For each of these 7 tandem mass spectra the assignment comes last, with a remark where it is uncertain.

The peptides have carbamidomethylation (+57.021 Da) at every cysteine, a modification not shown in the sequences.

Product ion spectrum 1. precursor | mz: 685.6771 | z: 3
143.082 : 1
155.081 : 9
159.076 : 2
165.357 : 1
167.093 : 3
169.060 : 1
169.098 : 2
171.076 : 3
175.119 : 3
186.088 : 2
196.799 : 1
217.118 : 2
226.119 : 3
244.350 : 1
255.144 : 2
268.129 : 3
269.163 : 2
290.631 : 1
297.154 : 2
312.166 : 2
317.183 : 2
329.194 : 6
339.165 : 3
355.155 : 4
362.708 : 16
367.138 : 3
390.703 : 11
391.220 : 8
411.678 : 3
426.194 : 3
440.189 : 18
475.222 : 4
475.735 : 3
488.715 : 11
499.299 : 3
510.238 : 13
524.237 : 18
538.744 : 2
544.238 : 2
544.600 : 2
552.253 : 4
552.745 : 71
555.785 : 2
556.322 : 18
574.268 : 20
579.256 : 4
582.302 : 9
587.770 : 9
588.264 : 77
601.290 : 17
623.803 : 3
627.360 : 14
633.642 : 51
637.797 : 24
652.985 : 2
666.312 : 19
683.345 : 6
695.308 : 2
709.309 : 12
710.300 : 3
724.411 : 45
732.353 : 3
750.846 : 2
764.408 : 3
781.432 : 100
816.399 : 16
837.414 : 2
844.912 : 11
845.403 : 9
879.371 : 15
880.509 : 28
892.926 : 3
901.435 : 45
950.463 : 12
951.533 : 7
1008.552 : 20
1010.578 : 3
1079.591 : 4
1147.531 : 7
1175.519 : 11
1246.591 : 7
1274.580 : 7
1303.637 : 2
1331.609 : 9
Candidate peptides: none found

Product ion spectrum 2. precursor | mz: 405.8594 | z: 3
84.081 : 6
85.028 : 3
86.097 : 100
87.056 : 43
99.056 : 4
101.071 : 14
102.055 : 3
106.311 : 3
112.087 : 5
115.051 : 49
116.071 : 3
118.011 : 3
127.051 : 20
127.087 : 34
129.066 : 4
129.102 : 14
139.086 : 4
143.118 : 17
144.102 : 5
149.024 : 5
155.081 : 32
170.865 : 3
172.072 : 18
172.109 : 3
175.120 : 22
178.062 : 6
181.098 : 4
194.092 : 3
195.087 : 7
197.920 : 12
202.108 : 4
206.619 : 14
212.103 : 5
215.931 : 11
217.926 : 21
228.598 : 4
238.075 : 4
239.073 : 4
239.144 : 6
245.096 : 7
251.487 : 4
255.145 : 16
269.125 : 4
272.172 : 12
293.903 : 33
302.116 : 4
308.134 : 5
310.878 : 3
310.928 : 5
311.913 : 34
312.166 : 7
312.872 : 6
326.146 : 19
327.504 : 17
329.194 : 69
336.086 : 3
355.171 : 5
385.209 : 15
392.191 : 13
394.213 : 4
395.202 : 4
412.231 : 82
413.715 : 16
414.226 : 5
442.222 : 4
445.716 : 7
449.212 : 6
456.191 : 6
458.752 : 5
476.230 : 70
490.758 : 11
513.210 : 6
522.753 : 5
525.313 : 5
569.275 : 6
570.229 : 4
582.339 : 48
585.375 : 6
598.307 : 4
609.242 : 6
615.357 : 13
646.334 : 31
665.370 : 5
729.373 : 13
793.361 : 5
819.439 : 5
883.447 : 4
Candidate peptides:
  GGGPGPM(+15.99)GLM(+15.99)GPR: high
Mods: oxidation on M7 and oxidation on M10
Calculated monoisotopic mass: 1214.5536 Da
Backbone bonds with an ion: 9 of 12
Labelled peaks: immonium L/I (86.097), a2 (87.056), immonium R-NH3 (112.087), b2 (115.051), GP-CO internal (127.087), GP internal (155.081), b3 (172.072), y1 (175.120), GGP internal (212.103), PM(+15.99) internal (245.096), y2-NH3 (255.145), b4 (269.125), y2 (272.172), GPM(+15.99) internal (302.116), b5-H2O (308.134), y3-NH3 (312.166), b5 (326.146), y3 (329.194), y4-CH4SO (412.231), y8-CH4SO²⁺ (413.715), y8²⁺ (445.716), PGPM(+15.99)G internal (456.191), y4 (476.230), y10-CH4SO²⁺ (490.758), y10²⁺ (522.753), y5-CH4SO (525.313), PGPM(+15.99)GL internal (569.275), b7 (570.229), y6-CH4SO (582.339), b8-H2O (609.242), y6 (646.334), y7-CH4SO (729.373), y9-CH4SO (883.447)

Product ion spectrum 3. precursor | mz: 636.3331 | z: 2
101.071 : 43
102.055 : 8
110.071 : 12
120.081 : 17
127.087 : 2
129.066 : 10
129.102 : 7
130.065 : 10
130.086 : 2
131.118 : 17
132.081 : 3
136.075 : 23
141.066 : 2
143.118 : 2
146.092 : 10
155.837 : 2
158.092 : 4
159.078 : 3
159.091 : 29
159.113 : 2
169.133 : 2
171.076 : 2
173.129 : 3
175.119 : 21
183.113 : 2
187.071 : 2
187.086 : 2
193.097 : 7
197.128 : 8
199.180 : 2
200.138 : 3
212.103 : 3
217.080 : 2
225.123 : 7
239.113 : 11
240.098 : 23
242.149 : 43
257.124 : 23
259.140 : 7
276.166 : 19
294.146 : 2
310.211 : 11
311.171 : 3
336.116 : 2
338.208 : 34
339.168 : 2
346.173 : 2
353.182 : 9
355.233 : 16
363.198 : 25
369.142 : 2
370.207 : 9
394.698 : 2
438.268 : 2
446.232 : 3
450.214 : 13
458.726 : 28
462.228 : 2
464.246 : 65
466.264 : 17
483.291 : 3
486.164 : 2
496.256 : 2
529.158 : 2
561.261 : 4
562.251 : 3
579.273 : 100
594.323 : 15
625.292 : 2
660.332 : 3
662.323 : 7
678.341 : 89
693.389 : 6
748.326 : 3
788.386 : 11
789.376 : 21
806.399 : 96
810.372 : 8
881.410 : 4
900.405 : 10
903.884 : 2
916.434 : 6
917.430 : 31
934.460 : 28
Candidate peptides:
  (-18.01)-ELLQQVDTSTR: high
Mods: dehydration on the N-terminus
Calculated monoisotopic mass: 1270.6517 Da
Backbone bonds with an ion: 9 of 10
Labelled peaks: immonium Q (101.071), immonium E (102.055), y1-NH3 (158.092), y1 (175.119), a2 (197.128), DT internal (217.080), b2 (225.123), LQ internal (242.149), QQ internal (257.124), y2-NH3 (259.140), y2 (276.166), a3 (310.211), b3 (338.208), y3-NH3 (346.173), LLQ internal (355.233), y3 (363.198), LQQ internal (370.207), y7-H2O²⁺ (394.698), a4 (438.268), y4-H2O (446.232), y8-H2O²⁺ (458.726), y4 (464.246), b4 (466.264), LLQQ internal (483.291), y5-H2O (561.261), y5-NH3 (562.251), y5 (579.273), b5 (594.323), y6-H2O (660.332), y6 (678.341), b6 (693.389), y7-H2O (788.386), y7-NH3 (789.376), y7 (806.399), y8-NH3 (917.430), y8 (934.460)

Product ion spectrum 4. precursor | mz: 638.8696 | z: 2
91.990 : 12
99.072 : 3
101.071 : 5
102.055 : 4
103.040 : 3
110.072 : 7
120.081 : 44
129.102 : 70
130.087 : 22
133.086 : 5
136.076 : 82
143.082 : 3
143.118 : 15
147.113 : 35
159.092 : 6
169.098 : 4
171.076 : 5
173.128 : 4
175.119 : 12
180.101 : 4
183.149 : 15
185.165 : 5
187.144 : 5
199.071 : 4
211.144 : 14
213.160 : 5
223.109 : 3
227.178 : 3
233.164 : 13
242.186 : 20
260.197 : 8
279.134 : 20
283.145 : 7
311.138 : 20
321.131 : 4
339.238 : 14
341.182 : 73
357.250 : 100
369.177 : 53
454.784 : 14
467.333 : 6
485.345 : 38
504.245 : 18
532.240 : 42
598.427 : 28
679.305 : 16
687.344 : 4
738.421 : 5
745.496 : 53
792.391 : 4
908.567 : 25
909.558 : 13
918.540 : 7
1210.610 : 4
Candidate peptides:
  (-17.03)-QSGLYFIKPLK: high
Mods: ammonia loss on the N-terminus
Calculated monoisotopic mass: 1275.7227 Da
Backbone bonds with an ion: 8 of 10
Labelled peaks: immonium Q (101.071), immonium F (120.081), y1-H2O (129.102), y1-NH3 (130.087), immonium Y (136.076), y1 (147.113), a2 (171.076), PL-CO internal (183.149), b2 (199.071), PL internal (211.144), y2-H2O (242.186), y2 (260.197), YF-CO internal (283.145), YF internal (311.138), y3-H2O (339.238), a4 (341.182), y3 (357.250), b4 (369.177), y7²⁺ (454.784), y4-H2O (467.333), y4 (485.345), a5 (504.245), b5 (532.240), y5 (598.427), b6 (679.305), y6 (745.496), b7 (792.391), y7 (908.567), y7 13C (909.558)

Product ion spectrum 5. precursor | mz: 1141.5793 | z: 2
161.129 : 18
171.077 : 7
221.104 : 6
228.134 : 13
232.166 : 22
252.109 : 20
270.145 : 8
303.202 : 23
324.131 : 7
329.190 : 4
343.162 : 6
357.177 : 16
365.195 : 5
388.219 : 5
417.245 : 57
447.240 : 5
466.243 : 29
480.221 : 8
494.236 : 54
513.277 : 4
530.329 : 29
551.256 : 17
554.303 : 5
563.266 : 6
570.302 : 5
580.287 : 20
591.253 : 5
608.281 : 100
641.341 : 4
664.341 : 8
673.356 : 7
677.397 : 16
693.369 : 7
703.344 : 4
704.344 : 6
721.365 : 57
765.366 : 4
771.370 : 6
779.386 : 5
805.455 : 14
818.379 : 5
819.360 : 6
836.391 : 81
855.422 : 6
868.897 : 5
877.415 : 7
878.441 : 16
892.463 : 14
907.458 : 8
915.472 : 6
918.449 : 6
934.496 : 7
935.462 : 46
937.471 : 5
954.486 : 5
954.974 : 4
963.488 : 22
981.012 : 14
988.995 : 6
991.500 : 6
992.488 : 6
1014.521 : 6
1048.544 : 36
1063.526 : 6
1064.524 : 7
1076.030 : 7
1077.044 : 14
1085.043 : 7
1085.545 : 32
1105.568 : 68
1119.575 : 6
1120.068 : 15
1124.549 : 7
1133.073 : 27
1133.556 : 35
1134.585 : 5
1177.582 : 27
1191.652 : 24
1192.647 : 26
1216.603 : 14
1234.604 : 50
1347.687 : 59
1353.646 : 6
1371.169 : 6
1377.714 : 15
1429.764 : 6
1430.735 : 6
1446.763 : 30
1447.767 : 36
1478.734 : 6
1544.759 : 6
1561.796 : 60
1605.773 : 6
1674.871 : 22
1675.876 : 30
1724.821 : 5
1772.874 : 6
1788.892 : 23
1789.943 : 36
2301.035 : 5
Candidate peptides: unidentified

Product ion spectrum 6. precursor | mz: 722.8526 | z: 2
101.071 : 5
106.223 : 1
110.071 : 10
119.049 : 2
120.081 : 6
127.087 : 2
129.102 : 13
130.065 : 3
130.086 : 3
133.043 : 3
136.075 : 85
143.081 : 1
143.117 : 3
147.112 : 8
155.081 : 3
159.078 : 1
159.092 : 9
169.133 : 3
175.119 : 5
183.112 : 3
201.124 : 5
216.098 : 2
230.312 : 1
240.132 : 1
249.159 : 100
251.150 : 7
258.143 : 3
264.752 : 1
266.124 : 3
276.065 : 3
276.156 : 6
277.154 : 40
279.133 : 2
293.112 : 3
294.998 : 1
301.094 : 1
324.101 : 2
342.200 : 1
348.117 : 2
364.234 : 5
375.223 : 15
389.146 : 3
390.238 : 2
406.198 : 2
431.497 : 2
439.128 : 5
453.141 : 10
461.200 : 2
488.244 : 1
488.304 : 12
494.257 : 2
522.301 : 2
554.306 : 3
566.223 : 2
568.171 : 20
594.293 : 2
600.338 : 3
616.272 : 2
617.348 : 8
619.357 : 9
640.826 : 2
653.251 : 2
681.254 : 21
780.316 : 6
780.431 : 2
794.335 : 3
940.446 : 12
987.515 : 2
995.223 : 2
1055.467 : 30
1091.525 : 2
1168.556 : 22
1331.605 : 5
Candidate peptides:
  IYIDCYEIVEK: high
Mods: only the fixed ones
Calculated monoisotopic mass: 1443.6956 Da
Backbone bonds with an ion: 9 of 10
Labelled peaks: y1-H2O (129.102), y1-NH3 (130.086), immonium C(cam) (133.043), immonium Y (136.075), y1 (147.112), a2 (249.159), y2-H2O (258.143), DC internal (276.065), y2 (276.156), b2 (277.154), YE internal (293.112), CY internal (324.101), EIV internal (342.200), y3 (375.223), IDC internal (389.146), b3 (390.238), YEI internal (406.198), DCY internal (439.128), CYE internal (453.141), y4 (488.304), CYEI internal (566.223), DCYE internal (568.171), y5 (617.348), y7 (940.446), y8 (1055.467), y9 (1168.556), y10 (1331.605)

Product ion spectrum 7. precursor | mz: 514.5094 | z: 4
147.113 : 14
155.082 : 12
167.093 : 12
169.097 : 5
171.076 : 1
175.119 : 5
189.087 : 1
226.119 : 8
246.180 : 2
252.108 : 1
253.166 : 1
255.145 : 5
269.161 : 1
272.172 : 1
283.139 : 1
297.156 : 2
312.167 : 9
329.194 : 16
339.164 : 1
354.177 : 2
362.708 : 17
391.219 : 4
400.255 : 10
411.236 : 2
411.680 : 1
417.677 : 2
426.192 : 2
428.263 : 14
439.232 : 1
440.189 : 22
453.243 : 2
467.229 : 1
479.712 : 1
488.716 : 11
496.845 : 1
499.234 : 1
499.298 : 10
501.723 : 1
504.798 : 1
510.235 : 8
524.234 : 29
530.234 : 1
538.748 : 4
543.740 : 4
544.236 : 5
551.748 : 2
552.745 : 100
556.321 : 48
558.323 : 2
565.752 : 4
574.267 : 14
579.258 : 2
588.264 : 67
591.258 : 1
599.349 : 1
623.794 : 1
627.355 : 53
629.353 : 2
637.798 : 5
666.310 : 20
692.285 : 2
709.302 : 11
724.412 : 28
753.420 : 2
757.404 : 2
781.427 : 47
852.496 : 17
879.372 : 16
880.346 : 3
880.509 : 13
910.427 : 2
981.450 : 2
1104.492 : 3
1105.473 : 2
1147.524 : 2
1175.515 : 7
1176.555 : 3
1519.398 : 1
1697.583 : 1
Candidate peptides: unknown

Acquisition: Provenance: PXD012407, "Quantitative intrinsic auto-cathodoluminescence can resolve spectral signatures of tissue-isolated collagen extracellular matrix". The spectra were recorded on Q Exactive.